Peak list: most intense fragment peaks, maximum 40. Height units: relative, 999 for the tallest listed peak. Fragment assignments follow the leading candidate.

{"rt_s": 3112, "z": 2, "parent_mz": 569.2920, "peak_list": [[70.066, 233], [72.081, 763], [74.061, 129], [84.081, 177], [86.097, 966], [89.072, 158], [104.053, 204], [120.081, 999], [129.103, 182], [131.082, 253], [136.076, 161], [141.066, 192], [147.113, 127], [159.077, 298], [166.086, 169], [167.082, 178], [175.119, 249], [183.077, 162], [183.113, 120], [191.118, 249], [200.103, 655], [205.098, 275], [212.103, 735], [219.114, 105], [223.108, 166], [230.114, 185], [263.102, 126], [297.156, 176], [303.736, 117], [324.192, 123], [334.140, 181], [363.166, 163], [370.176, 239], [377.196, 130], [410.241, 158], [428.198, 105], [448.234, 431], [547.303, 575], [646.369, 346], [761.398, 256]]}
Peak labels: 175.119 y(1) +R, 377.196 y(3) +MA, 448.234 y(4) +A, 547.303 y(5) +V, 646.369 y(6) +V, 159.077 b(2) +AS, 230.114 b(3) +A, 141.066 b(2)-H2O, 212.103 b(3)-H2O, 131.082 a(2), 191.118 internal AF-CO, 219.114 internal AF, 263.102 internal FD, 334.140 internal AFD, 72.081 immonium V, 104.053 immonium M, 120.081 immonium F
Leading candidate: ASAFDVVAMAR
Est. probability: 0.99
Modifications: none
Elemental formula: C49H80N14O15S
Theoretical neutral mass: 1136.5648 Da
Precursor mass error: +4.1 ppm
Intensity explained: 54%
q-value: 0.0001
From protein: DNA polymerase III PolC-type (polC, A0ABM9MRV6)
Organism: Fructobacillus tropaeoli
Precursor neutral mass: 1136.569 Da
Order not shown by the fragments: A1-S2, F4-D5, M9-A10

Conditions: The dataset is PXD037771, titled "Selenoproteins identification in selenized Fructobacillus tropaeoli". Sampled organism(s): Fructobacillus tropaeoli. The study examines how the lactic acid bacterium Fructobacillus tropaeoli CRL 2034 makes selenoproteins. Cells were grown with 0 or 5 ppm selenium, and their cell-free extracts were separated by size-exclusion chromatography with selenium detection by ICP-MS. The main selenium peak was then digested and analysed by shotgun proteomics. The sample: strain: CRL 2034; material: cell-free extract; medium: MRSf; time: 24 h growth; extract: size-exclusion chromatography selenium peak fraction, trypsin digest. Proteins were subjected to digestion with trypsin. The fragmentation method was HCD, and the measurements were made on Q Exactive HF.